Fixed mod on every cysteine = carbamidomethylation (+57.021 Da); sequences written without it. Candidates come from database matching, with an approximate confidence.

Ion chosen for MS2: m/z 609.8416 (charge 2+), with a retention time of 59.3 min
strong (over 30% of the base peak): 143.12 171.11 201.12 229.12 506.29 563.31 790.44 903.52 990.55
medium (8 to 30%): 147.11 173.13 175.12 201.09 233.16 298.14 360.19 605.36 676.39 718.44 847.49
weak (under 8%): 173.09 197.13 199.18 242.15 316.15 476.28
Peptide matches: {"DLSLNLSTLSR": 0.99}
Mods: none
Precursor error: +5.8 ppm
Cleavages seen: 7 of 10
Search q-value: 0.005
Measured neutral mass: 1217.669 Da
Order not fixed by the main ion series: D1-L2, T8-S10
Assignments:
- 201.12: a2
- 790.44: y7
- 563.31: y5
- 990.55: y9
- 229.12: b2
- 903.52: y8
- 298.14: b3-H2O
- 676.39: y6
- 175.12: y1
- 476.28: y4
- 316.15: b3

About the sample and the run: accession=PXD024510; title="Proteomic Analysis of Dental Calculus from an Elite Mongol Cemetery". Sample details: organism: Homo sapiens; material: dental calculus (archaeological); extract: SP3 protein extraction, trypsin digest. Proteolysis was carried out with trypsin. Instrument used: Q Exactive.